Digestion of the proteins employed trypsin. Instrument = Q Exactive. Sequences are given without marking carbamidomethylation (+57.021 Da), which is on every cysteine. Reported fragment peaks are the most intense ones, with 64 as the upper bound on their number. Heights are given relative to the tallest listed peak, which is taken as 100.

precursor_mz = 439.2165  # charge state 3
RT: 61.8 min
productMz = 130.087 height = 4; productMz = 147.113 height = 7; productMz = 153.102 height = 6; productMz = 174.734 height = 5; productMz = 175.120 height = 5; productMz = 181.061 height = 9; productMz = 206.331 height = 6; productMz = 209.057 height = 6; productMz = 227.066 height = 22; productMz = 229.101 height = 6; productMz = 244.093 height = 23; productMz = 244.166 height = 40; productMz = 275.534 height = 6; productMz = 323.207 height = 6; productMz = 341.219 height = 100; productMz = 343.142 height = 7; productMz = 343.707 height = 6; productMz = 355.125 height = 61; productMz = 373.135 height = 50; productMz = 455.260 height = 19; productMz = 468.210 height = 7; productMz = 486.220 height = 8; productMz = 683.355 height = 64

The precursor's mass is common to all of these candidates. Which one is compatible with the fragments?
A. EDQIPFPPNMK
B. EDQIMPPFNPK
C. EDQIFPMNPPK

C fits best.

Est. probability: 99%
Annotated peaks: 341.22 -> y3 | 683.36 -> y6 | 355.13 -> b3-H2O | 373.14 -> b3 | 244.17 -> y2 | 244.09 -> int DQ | 227.07 -> b2-H2O | 455.26 -> y4 | 486.22 -> b4 | 147.11 -> y1 | 468.21 -> b4-H2O | 343.14 -> int PMN | 229.10 -> int PM | 323.21 -> y3-H2O | 130.09 -> y1-NH3